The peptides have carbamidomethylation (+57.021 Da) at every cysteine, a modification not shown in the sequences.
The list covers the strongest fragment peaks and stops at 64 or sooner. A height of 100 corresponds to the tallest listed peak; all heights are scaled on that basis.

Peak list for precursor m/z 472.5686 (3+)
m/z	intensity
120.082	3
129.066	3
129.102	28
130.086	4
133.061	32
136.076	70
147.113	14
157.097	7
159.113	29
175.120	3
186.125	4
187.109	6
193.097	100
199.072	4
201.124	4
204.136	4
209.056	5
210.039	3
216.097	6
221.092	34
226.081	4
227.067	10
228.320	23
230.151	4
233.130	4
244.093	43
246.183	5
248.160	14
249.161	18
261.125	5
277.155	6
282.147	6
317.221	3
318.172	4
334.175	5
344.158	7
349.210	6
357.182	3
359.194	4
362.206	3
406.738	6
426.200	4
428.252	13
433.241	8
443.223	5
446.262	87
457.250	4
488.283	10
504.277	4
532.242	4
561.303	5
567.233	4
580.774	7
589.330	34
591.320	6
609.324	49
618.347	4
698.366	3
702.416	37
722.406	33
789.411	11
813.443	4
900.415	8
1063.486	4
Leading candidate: VGVPYDSGHLSER
Posterior probability: 99%
Modified residues: none | Error: -0.1 ppm | Intensity explained: 15% | From protein: Cell division protein FtsA (ftsA, A0AAX2J3D2) | Residues: 349-361 | Organism: Kingella kingae | Observed mass: 1414.684 Da
Explained peaks: {"imm. Y": 136.08, "a2": 129.10, "y8": 900.42, "b2": 157.10, "y10(2+)": 580.77, "y9": 1063.49, "y9(2+)": 532.24, "y4": 504.28, "y1": 175.12, "y6": 698.37}
Likely co-fragmented peptide: GYLYPTTK/2 at m/z 471.75, with y1 147.11, b2 221.09, y2 248.16, b3 334.18, y3 349.21, y4 446.26, y5 609.32, y6 722.41

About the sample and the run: The analysed material came from Kingella kingae PYKK081. Proteolytic enzyme: trypsin. Acquisition instrument: Orbitrap Exploris 480.